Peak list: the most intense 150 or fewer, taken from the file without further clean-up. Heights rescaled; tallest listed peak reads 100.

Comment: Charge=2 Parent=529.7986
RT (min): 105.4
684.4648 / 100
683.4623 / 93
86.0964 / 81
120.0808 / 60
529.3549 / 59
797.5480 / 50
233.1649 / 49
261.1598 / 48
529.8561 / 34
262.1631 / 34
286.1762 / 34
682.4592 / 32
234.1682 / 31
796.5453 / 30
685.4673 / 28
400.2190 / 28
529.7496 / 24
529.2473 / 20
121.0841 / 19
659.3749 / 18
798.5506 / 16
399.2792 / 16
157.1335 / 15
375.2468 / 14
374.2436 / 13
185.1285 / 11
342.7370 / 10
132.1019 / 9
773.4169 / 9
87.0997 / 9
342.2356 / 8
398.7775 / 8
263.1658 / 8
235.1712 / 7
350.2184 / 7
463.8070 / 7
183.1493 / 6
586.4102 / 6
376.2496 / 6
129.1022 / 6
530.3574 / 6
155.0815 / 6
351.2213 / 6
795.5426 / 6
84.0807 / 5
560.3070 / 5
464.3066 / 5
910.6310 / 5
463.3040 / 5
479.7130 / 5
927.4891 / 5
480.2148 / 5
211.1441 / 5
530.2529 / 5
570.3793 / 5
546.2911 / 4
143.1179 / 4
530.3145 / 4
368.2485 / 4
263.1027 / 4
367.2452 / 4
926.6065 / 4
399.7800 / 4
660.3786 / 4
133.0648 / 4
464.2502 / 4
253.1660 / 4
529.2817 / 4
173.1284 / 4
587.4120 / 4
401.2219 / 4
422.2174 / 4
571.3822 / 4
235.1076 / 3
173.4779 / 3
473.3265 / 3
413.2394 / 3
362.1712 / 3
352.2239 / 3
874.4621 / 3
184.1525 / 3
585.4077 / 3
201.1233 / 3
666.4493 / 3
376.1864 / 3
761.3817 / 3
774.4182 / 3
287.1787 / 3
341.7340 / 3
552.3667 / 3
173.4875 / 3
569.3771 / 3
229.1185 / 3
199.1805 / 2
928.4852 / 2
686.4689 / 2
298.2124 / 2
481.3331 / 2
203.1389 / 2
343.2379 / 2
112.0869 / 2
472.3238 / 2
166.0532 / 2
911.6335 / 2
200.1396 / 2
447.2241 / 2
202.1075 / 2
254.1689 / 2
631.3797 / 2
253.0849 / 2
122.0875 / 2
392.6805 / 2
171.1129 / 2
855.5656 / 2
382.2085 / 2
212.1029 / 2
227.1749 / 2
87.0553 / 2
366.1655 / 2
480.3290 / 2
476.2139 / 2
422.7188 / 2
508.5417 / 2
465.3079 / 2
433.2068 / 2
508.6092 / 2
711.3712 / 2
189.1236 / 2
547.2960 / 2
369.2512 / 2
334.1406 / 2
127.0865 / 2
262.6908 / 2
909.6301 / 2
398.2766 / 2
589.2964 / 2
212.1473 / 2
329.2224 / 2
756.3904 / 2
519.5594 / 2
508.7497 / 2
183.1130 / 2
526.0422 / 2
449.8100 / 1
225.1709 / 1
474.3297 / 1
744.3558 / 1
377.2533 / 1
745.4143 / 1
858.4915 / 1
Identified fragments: y1 +I 132.1019; y2 +G 189.1236; y3 +P 286.1762; y4 +N 400.2190; y7 +DFV 761.3817; y8 +I 874.4621; b2 +AL 185.1285; b3 +I 298.2124; b4 +D 413.2394; b5 +F 560.3070; b6 +V 659.3749; b7 +N 773.4169; b9 +PG 927.4891; y2-H2O 171.1129; y4-H2O 382.2085; y7-NH3 744.3558; b7-NH3 756.3904; a2 157.1335; a6 631.3797; internal DFV 362.1712; internal IDF 376.1864; internal DFVN 476.2139; Imm-L/I 86.0964; Imm-N 87.0553; Imm-F 120.0808; Imm-L/I iso1 87.0997; y3 iso1 287.1787; y4 iso1 401.2219; b6 iso1 660.3786; b7 iso1 774.4182; b9 iso1 928.4852
Peptide: ALIDFVNPGI [0.99]
PTMs: none; Elemental formula: C50H79N11O14; Calculated monoisotopic mass: 1057.5808 Da; Matched intensity: 24%; Bonds covered: 8 of 9; Taxon: Homo sapiens; Order taken from the database: A1-L2
Likely also present: FLLPLRIAL [z=2] - y2 203.1389; b2 261.1598; b3 374.2436; y4 472.3238; y5 585.4077; y6 682.4592; y7 795.5426

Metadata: The biological material was derived from Homo sapiens. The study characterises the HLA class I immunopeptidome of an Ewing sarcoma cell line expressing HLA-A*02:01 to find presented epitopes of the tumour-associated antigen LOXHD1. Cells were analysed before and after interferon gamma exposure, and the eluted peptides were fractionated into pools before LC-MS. Recorded for this sample: run type: fraction series; strain: SK-N-MC expressing HLA-A*02:01; material: cells; health: Ewing sarcoma; treatment: interferon gamma; dose: 100 IU/mL; time: 24 h; extract: HLA class I peptides (bb7.2 immunoprecipitation); fraction: 3. The peptides under study were measured in the absence of a protease digestion step. Peptides were fragmented with HCD and the spectra were recorded on Orbitrap Fusion.